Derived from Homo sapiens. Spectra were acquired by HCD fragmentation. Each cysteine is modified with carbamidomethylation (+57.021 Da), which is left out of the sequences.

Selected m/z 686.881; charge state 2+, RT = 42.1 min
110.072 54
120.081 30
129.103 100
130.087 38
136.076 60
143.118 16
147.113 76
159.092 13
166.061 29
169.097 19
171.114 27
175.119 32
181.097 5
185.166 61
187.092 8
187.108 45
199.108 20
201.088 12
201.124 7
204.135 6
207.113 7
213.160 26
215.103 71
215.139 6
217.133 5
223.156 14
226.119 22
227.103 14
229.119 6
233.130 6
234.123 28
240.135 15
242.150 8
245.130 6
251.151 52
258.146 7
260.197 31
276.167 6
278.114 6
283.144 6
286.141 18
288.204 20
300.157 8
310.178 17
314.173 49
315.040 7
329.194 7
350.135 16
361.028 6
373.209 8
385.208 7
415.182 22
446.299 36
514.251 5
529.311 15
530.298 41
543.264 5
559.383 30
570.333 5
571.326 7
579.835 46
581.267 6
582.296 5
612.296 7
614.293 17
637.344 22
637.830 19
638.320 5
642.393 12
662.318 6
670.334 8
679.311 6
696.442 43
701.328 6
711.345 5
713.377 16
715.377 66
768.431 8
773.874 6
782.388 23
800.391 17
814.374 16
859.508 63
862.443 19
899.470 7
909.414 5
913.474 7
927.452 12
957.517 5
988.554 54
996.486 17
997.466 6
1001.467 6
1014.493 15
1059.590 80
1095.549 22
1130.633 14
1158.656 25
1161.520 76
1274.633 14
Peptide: VDVAEYHLSVIK
ID confidence: 0.99
Modified residues: none
Chemical formula: C63H101N15O19
Calculated monoisotopic mass: 1371.7398 Da
Share of listed intensity explained: 62%
Bonds covered: 11 of 11
From protein: Synaptotagmin-12 (SYT12, Q8IV01)
Protein positions: 3-14
Stretches of unproven order: none
Fragment assignments: 110.072 = immonium H; 129.103 = y1-H2O; 130.087 = y1-NH3; 136.076 = immonium Y; 143.118 = VA-CO internal; 147.113 = y1; 171.114 = VA internal; 185.166 = VI-CO internal; 187.108 = a2; 201.088 = AE internal; 201.124 = LS internal; 213.160 = VI internal; 215.103 = b2; 223.156 = HL-CO internal; 251.151 = HL internal; 260.197 = y2; 286.141 = DVA internal; 300.157 = VAE internal; 314.173 = b3; 385.208 = b4; 415.182 = DVAE internal; 446.299 = y4; 514.251 = b5; 530.298 = y9++; 559.383 = y5; 579.835 = y10++; 637.344 = y11++; 696.442 = y6; 814.374 = b7; 859.508 = y7; 899.470 = a8; 927.452 = b8; 988.554 = y8; 996.486 = b9-H2O; 1014.493 = b9; 1059.590 = y9; 1095.549 = b10-H2O; 1158.656 = y10